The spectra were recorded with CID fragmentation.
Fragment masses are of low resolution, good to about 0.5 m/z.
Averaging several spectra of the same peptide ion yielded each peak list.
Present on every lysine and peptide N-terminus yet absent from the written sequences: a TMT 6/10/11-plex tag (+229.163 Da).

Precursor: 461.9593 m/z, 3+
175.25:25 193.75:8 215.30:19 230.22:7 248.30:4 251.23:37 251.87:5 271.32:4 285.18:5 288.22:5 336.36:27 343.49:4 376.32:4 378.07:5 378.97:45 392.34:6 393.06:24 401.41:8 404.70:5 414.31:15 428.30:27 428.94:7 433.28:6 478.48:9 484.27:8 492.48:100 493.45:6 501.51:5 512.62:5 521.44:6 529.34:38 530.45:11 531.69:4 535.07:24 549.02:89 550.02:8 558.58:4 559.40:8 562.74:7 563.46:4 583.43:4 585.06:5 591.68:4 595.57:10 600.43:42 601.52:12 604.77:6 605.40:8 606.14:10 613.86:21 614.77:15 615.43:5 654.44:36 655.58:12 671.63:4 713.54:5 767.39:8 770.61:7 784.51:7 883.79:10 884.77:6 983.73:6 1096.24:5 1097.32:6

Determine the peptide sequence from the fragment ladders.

The 3+ precursor ion, m/z 461.9593, has neutral mass 1382.856 Da.

Stepping through the y ions from the C-terminus, beginning from water plus a proton (19.018):
y1 175.25: +156.23 = R
y2 288.22: +112.97 = L/I
y3 401.41: +113.19 = L/I
y(n) 529.34: +127.93 = a mass that would fit Q, or A + G
y(n) 600.43: +71.09 = A
y(n) 713.54: +113.11 = L/I
y(n) 770.61: +57.07 = G
y(n) 883.79: +113.18 = L/I
From the end of the y ladder to the whole peptide (MH+): 500.07 = a mass that would fit D + R, after taking off the terminal +229.16

b series from the N-terminal end, starting value H+ (1.007):
b2 501.51: +500.50 = a mass that would fit D + R, after taking off the terminal +229.16
b4 671.63: +170.12 = a mass that would fit A + V, or G + L/I
b5 784.51: +112.88 = L/I
b(n) 983.73: +199.22 = a mass that would fit A + Q
From the last b ion up to MH+ less water: 382.12 = a gap that this step does not resolve

Partial sequence: [gap 500.50]LGLA[gap 127.93]LLR. Each L may be isoleucine.

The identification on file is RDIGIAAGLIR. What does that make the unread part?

500.50 = [TMT6plex]-RD (calculated 500.291)
127.93 = AG (calculated 128.059)
Total: 1382.856 Da calculated, 1382.856 Da from the precursor.

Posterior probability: 0.99
Labelled peaks:
* 175.25 = y1
* 288.22 = y2
* 401.41 = y3
* 529.34 = y5
* 600.43 = y6
* 713.54 = y7
* 770.61 = y8
* 883.79 = y9
* 193.75 = b1 2+
* 501.51 = b2
* 251.23 = b2 2+
* 671.63 = b4
* 336.36 = b4 2+
* 784.51 = b5
* 393.06 = b5 2+
* 428.30 = b6 2+
* 983.73 = b8
* 492.48 = b8 2+
* 549.02 = b9 2+
* 605.40 = b10 2+
* 271.32 = y2-NH3
* 654.44 = b4-NH3
* 484.27 = b2-NH3 or b8-NH3 2+
* 530.45 = y5 isotope
* 601.52 = y6 isotope
* 655.58 = b4-NH3 isotope
* 884.77 = y9 isotope